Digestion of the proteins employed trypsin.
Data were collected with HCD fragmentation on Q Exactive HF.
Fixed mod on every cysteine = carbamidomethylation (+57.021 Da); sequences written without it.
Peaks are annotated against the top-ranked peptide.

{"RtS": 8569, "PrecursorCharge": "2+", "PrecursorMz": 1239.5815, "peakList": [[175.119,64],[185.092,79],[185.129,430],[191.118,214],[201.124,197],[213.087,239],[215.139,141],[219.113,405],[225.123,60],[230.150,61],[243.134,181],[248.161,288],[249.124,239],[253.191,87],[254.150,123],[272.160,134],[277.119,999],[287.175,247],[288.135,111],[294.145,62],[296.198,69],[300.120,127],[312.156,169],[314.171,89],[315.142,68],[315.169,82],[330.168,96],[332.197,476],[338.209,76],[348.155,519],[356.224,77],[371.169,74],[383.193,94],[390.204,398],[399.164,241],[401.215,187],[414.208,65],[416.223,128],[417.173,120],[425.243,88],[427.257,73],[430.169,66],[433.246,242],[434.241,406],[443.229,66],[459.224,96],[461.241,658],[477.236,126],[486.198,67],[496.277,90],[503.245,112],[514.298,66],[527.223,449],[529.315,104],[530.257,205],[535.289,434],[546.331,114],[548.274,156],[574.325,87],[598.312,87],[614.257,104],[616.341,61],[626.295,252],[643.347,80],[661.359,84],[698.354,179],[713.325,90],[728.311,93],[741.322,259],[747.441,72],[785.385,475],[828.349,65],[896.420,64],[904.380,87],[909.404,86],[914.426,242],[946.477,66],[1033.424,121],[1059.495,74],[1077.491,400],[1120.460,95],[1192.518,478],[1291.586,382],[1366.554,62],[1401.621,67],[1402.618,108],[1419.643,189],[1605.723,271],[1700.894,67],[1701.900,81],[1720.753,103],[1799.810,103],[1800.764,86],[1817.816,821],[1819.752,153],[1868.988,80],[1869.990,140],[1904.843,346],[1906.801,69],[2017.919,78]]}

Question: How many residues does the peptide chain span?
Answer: It has 20 residues.

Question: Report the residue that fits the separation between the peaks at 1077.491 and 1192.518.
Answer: The match is aspartate (D): gap 115.027, residue mass 115.027.

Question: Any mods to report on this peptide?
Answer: No, none.

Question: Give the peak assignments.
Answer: 277.119 (int(FE)) | 1817.816 (y14) | 461.241 (b4) | 348.155 (int(AFE)) | 1192.518 (y9) | 332.197 (b3) | 785.385 (y6) | 527.223 (int(PDWQ)) | 535.289 (y4) | 185.129 (b2) | 434.241 (y3) | 219.113 (int(AF)) | 1077.491 (y8) | 390.204 (int(FEL)) | 1291.586 (y10) | 1904.843 (y15) | 248.161 (y2) | 1605.723 (y12) | 741.322 (int(PDWQVD)) | 626.295 (int(PDWQV)) | 433.246 (a4) | 914.426 (y7) | 399.164 (int(PDW)) | 213.087 (int(PD)) | 249.124 (int(FE-CO)) | 191.118 (int(AF-CO)) | 201.124 (int(LS)) | 1419.643 (y11) | 243.134 (int(EL)) | 698.354 (y5) | 312.156 (int(ELS-H2O)) | 215.139 (int(EL-CO)) | 300.120 (int(SPD)) | 477.236 (int(FELS)) | 546.331 (a5) | 288.135 (int(TW)) | 1402.618 (y11-NH3) | 1720.753 (y13) | 1799.810 (y14-H2O) | 330.168 (int(ELS)) | 574.325 (b5) | 909.404 (y14++) | 1800.764 (y14-NH3) | 661.359 (b6) | 643.347 (b6-H2O) | 185.092 (int(SP)) | 2017.919 (y16) | 486.198 (int(SPDW)) | 443.229 (b4-H2O) | 430.169 (int(DWQ)) | 896.420 (y7-H2O) | 230.150 (y2-H2O) | 225.123 (int(EL-H2O))

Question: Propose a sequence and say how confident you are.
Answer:
1) LAFELSPDWQVDYESYTWTK: 0.99

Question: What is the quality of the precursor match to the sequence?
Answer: Theoretical m/z = 1239.5786, thus error = +2.3 ppm.